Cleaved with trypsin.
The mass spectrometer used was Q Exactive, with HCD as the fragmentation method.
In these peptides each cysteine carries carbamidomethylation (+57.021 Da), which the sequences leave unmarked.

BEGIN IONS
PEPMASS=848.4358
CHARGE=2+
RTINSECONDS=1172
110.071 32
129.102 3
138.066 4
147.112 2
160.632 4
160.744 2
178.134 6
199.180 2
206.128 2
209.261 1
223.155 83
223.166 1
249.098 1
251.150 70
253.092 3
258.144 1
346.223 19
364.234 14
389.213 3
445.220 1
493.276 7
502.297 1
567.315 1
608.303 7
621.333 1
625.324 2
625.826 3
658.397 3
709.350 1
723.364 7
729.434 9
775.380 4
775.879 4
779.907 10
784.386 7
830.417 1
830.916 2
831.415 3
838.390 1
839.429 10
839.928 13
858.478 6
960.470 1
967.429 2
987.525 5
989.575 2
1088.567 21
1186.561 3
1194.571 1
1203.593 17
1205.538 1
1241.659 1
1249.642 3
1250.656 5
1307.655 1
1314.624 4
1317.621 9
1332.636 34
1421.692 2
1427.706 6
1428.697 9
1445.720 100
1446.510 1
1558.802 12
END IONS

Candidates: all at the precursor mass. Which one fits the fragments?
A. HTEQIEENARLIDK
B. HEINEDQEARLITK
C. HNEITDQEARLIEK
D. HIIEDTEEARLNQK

Choice D (HIIEDTEEARLNQK). Ion types: b and y; matched: 4 for A, 4 for B, 7 for C and 25 for D.

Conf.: 99%
What each peak is: y1 147.112 | y3 389.213 | y4 502.297 | y5 658.397 | y6 729.434 | y7 858.478 | y8 987.525 | y9 1088.567 | y10 1203.593 | y11 1332.636 | y12 1445.720 | y12²⁺ 723.364 | y13 1558.802 | y13²⁺ 779.907 | b2 251.150 | b3 364.234 | b4 493.276 | b5 608.303 | b6 709.350 | b7 838.390 | b8 967.429 | b10 1194.571 | b11 1307.655 | b12 1421.692 | b13²⁺ 775.380 | y1-H2O 129.102 | y2-NH3 258.144 | y10-NH3 1186.561 | y11-H2O 1314.624 | y12-H2O 1427.706 | y12-NH3 1428.697 | b3-H2O 346.223 | a2 223.155 | precursor-H2O²⁺ 839.429 | precursor-NH3²⁺ 839.928 | H immonium 110.071 | b13²⁺ 13C 775.879